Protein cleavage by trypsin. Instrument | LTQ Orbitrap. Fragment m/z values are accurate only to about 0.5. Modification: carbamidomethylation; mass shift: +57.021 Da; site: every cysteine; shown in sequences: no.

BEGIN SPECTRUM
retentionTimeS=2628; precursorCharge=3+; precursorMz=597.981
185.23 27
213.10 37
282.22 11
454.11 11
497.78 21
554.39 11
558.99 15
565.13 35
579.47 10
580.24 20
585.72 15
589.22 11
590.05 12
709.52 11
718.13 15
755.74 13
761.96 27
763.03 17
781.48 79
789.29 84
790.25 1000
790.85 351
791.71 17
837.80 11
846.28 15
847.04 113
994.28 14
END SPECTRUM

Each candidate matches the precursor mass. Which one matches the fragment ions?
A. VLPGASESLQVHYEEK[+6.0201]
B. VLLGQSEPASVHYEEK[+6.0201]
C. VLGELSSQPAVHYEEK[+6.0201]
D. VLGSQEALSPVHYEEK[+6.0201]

The peptide is VLGSQEALSPVHYEEK[+6.0201] (D). For the b and y ions, the match counts are 5 for A, 5 for B, 6 for C and 12 for D.

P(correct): 99%
Marked peaks:
185.23 → a2
213.10 → b2
497.78 → y8 2+
565.13 → y15 3+
761.96 → y13 2+
790.25 → y14 2+
847.04 → y15 2+